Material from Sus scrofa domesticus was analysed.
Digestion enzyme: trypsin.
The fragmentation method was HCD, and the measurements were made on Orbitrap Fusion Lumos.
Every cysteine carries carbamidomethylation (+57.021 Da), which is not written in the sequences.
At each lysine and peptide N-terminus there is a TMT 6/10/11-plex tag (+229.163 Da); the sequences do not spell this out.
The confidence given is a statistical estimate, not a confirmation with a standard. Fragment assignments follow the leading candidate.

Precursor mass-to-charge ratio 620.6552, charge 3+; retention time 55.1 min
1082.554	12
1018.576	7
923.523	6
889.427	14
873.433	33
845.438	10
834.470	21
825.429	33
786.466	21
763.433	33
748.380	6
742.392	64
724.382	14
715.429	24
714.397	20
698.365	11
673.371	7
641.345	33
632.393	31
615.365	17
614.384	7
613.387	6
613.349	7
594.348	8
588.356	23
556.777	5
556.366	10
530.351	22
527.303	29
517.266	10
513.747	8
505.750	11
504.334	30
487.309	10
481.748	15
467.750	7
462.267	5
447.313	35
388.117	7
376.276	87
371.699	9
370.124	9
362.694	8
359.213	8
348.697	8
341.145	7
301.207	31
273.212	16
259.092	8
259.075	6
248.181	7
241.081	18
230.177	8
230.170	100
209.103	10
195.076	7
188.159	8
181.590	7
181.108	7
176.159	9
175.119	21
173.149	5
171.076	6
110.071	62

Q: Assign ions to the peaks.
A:
Imm-H: 110.071
int HA-CO: 181.108
int HA: 209.103
intact tag: 230.170
a1+: 273.212
b1+: 301.207
int PEN: 341.145
y1+: 376.276
y2-NH3+: 487.309
y2+: 504.334
b7++: 513.747
b3+: 527.303
a4+: 613.349
y3-H2O+: 614.384
y3-NH3+: 615.365
y3+: 632.393
b4+: 641.345
a5+: 714.397
b5-H2O+: 724.382
b5+: 742.392
y4+: 763.433
b6-CH4SO+: 825.429
y5+: 834.470
b6+: 889.427

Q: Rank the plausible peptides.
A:
- APENTM(+15.99)HAMQQK - 99%

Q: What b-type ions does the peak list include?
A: b1, b3, b4, b5, b6 and b7.